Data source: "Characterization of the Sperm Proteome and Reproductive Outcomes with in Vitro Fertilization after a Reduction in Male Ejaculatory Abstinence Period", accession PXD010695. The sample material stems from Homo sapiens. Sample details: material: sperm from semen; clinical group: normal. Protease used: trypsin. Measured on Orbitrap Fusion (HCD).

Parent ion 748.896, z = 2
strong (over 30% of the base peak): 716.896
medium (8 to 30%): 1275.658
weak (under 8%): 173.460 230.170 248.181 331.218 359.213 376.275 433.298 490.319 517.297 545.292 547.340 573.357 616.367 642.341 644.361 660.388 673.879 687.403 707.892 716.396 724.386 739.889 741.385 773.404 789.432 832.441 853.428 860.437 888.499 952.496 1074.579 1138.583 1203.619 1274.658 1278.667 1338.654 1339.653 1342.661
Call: [+229.1629]-EWVESM[+15.9949]GGK[+229.1629] (99%)
Modifications: a TMT 6/10/11-plex tag on the N-terminus, oxidation on M6 and a TMT 6/10/11-plex tag on K9; Theoretical neutral mass: 1495.7747 Da; Matched intensity: 77%; Bond coverage: 8 of 8; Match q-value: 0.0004; Observed mass: 1495.777 Da; Residues the ladder does not order: none
Assigned peaks:
376.275 → y(1)+
433.298 → y(2)+
490.319 → y(3)+
724.386 → y(5)+
853.428 → y(6)+
952.496 → y(7)+
1138.583 → y(8)+
359.213 → b(1)+
545.292 → b(2)+
644.361 → b(3)+
773.404 → b(4)+
860.437 → b(5)+
573.357 → y(4)-CH4SO+
660.388 → y(5)-CH4SO+
789.432 → y(6)-CH4SO+
888.499 → y(7)-CH4SO+
1074.579 → y(8)-CH4SO+
331.218 → a(1)+
517.297 → a(2)+
616.367 → a(3)+
832.441 → a(5)+
716.896 → precursor-CH4SO++
739.889 → precursor-H2O++
230.170 → cleaved tag